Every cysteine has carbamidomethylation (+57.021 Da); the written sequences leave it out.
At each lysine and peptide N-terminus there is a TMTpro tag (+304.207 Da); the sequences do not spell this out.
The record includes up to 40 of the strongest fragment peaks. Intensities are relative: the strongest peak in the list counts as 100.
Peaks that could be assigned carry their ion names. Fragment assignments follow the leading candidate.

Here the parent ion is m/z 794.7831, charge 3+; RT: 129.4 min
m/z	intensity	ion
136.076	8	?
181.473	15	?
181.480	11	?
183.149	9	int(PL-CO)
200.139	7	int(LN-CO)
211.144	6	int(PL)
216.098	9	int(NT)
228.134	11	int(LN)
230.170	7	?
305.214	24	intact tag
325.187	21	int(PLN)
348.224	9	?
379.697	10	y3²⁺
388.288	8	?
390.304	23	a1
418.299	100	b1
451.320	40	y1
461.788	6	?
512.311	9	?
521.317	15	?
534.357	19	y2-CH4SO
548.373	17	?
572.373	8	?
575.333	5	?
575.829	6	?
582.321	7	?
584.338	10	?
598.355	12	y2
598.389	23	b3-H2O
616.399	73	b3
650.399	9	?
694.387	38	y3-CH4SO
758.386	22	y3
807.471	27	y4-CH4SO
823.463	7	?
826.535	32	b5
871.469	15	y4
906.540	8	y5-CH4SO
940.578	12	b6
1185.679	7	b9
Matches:
#1 IPTPLNTSGVQVICM[Oxidation]K, 0.99
Modifications: oxidation on M15; Elemental formula: C92[13C]14H182N22[15N]4O30S2; Order not fixed by the main ion series: P2-T3, P4-L5, T7-G9, V10-V12

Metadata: Organisms in this study: Homo sapiens and Mus musculus. Cleavage enzyme: trypsin. The instrument was Orbitrap Eclipse, and the fragmentation method was HCD.